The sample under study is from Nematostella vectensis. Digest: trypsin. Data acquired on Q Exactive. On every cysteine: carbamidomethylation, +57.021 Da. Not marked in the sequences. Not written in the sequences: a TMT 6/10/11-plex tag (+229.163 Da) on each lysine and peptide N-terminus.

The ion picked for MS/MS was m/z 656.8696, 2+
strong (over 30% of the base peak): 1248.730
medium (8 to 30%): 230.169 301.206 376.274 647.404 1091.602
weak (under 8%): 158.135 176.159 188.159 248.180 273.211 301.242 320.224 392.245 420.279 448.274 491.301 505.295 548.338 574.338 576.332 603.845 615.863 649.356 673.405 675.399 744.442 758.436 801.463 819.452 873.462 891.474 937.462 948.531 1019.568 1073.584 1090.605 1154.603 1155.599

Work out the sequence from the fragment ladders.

The 2+ precursor at m/z 656.8696 corresponds to a neutral mass of 1311.725 Da.

In the b series, reading runs from the N-terminus and begins at a proton (1.007):
b1 301.206: +300.199 = A with the terminal +229.16
b2 448.274: +147.068 = F
b3 505.295: +57.021 = G
b4 576.332: +71.037 = A
b5 675.399: +99.067 = V
b7 937.462: +262.063 = a gap consistent with D + M(+15.99), or M + M
(MH+ - H2O) less the final b ion: 357.26 = K(+229.16)

Sequence with mass gaps: AFGAV(262.063 Da)K.

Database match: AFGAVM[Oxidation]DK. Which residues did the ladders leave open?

262.063 Da is M[Oxidation]D, whose residues add up to 262.062.
The peptide's calculated mass is 1311.726 Da.

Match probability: 99%
Fragment ions: 230.169: cleaved tag; 273.211: a(1); 301.206: b(1); 376.274: y(1); 420.279: a(2); 448.274: b(2); 491.301: y(2); 505.295: b(3); 548.338: a(4); 574.338: y(3)-CH4SO; 576.332: b(4); 647.404: a(5); 673.405: y(4)-CH4SO; 675.399: b(5); 744.442: y(5)-CH4SO; 758.436: b(6)-CH4SO; 801.463: y(6)-CH4SO; 873.462: b(7)-CH4SO; 937.462: b(7); 948.531: y(7)-CH4SO